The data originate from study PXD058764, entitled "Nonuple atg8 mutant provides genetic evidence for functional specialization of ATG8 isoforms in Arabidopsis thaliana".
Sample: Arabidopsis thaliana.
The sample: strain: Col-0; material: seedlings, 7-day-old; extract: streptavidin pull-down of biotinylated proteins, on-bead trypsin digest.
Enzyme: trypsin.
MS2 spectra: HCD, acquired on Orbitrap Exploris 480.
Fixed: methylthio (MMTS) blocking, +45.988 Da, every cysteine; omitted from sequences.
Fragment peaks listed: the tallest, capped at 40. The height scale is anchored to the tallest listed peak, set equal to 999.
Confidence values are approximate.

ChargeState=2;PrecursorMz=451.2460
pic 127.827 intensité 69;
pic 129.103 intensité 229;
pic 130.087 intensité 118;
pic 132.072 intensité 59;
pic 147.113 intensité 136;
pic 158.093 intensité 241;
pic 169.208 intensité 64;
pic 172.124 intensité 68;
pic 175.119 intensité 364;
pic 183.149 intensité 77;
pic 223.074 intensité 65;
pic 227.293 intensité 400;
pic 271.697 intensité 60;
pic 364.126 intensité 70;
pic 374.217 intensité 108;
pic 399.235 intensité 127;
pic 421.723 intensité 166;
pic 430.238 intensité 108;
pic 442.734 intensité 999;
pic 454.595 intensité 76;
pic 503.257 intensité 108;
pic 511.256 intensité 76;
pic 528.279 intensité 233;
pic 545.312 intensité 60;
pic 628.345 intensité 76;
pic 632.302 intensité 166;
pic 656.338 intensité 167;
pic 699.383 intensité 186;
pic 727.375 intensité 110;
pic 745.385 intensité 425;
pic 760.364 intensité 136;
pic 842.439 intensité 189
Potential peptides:
- RLEEQAR, 95%
PTMs: none
Formula: C36H64N14O13
Calculated mass: 900.4777 Da
Error: -0.3 ppm
Explained intensity: 61%
Bond coverage: 6 of 6
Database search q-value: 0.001
Source protein: NAD-dependent malic enzyme 1, mitochondrial (NAD-ME1, Q9SIU0)
Location: 95-101
Taxon: Arabidopsis thaliana
Residues the ladder does not order: none
Ions assigned: 442.734 [prec-NH3++]; 745.385 [y6]; 175.119 [y1]; 158.093 [y1-NH3]; 528.279 [b4]; 699.383 [a6]; 656.338 [b5]; 632.302 [y5]; 399.235 [b3]; 727.375 [b6]; 503.257 [y4]; 374.217 [y3]; 628.345 [a5]; 511.256 [b4-NH3]